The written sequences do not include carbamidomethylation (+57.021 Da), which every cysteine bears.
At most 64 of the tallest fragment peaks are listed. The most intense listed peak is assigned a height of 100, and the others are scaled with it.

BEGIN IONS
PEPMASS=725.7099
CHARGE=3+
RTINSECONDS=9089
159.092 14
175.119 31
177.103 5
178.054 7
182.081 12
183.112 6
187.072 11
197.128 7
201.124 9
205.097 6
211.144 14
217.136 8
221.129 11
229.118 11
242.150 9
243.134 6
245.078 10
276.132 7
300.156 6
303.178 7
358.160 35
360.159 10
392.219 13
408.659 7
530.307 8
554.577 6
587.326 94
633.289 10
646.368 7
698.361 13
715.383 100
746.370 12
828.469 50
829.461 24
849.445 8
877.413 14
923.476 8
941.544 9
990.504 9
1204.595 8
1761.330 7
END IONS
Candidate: FQDELLMLDELIQGNIQR, 99%
Molecular formula: C95H155N25O31S
Mass error: +1.7 ppm
Matched intensity: 70%
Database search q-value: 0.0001
Taxon: Nematostella vectensis
Measured neutral mass: 2174.108 Da
Peaks accounted for: 175.119: y1, 303.178: y2, 530.307: y4, 587.326: y5, 715.383: y6, 828.469: y7, 941.544: y8, 276.132: b2, 633.289: b5, 746.370: b6, 877.413: b7, 990.504: b8, 698.361: y6-NH3, 201.124: LD-CO internal, 229.118: LD internal, 242.150: IQ internal, 243.134: EL internal, 245.078: DE internal, 358.160: DEL internal, 360.159: MLD internal

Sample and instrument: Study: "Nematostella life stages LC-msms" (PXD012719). The analysed material came from Nematostella vectensis. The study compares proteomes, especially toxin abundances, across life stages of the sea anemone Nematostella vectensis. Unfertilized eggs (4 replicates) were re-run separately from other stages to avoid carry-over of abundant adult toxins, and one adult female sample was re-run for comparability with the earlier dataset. The digestion used trypsin. Data were collected with HCD fragmentation on Q Exactive.